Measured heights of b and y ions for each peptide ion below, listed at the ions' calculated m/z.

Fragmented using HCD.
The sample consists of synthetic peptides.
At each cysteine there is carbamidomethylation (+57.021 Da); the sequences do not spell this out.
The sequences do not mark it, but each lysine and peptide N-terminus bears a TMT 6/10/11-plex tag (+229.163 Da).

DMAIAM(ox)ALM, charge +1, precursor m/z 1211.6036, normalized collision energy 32
345.20|1600 "b1"
476.24|2800 "b2"
547.27|9999 "b3"
660.36|9999 "b4"
731.40|9501 "b5"
878.43|3300 "b6"
949.47|3601 "b7"
1062.55|1700 "b8"

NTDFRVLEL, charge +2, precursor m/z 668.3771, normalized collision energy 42
132.10|500 "y1"
261.14|400 "y2"
344.21|1800 "b1"
374.23|100 "y3"
432.23|2500 "b5^2"
445.26|1100 "b2"
481.77|500 "b6^2"
538.31|400 "b7^2"
560.29|9999 "b3"
602.83|600 "b8^2"
629.40|300 "y5"
707.36|1000 "b4"
776.47|5297 "y6"
891.49|300 "y7"
992.54|200 "y8"

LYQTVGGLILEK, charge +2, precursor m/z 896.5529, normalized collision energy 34
343.25|9999 "b1"
376.28|8998 "y1"
505.32|4899 "y2"
506.32|6699 "b2"
618.40|6000 "y3"
634.38|6201 "b3"
731.49|3300 "y4"
735.42|5297 "b4"
834.49|5000 "b5"
844.57|1100 "y5"
891.51|2099 "b6"
901.59|1999 "y6"
948.54|1800 "b7"
958.61|7099 "y7"
1057.68|2400 "y8"
1061.62|2400 "b8"
1158.73|2500 "y9"
1174.70|2099 "b9"
1286.79|1500 "y10"
1287.79|1500 "b10"
1416.83|900 "b11"
1449.85|1600 "y11"